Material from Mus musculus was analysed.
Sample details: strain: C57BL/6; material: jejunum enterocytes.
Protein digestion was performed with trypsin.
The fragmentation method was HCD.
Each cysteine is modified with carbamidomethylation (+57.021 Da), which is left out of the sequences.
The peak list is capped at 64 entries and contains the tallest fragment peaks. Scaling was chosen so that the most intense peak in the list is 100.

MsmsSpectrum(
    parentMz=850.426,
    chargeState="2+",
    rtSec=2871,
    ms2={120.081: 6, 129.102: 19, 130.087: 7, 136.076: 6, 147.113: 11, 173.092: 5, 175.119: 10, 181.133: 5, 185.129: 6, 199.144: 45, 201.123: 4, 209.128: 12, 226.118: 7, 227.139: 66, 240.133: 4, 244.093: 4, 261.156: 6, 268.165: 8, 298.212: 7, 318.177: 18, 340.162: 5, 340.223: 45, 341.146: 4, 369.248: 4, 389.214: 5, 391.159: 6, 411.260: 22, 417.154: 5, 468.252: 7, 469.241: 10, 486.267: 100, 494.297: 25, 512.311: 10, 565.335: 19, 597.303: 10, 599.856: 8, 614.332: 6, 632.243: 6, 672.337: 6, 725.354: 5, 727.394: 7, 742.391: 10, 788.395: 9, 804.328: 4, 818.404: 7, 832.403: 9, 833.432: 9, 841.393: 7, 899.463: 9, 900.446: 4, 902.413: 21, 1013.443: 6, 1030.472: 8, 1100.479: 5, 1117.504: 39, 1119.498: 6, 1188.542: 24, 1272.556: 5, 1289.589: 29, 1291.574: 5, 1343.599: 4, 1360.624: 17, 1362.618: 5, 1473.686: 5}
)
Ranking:
* (+42.01)-ALLATASQCQQPAGNK - 0.85
* another sequence or form - 0.15
Modified residues: acetylation on the N-terminus; Theoretical neutral mass: 1698.8359 Da; Matched intensity: 78%; Cleavages seen: 13 of 15; Source protein: Adenylyl cyclase-associated protein 1 (Cap1, P40124); Position in protein: 84-99; Protein's organism: Mus musculus; Precursor neutral mass: 1698.837 Da; Order taken from the database: A1-L2
Identified fragments: 147.11 is y1 +K, 261.16 is y2 +N, 318.18 is y3 +G, 389.21 is y4 +A, 486.27 is y5 +P, 742.39 is y7 +QQ, 902.41 is y8 +C, 1030.47 is y9 +Q, 1117.50 is y10 +S, 1188.54 is y11 +A, 1289.59 is y12 +T, 1360.62 is y13 +A, 227.14 is b2 +(+42.01)-AL, 340.22 is b3 +L, 411.26 is b4 +A, 512.31 is b5 +T, 129.10 is y1-18, 130.09 is y1-17, 469.24 is y5-17, 597.30 is y6-17, 725.35 is y7-17, 1013.44 is y9-17, 1100.48 is y10-17, 1272.56 is y12-17, 1343.60 is y13-17, 209.13 is b2-18, 494.30 is b5-18, 565.34 is b6-18, 199.14 is a2, 173.09 is int. AT, 185.13 is int. LA, 226.12 is int. QP, 298.21 is int. LLA, 340.16 is int. PAGN, 417.15 is int. QCQ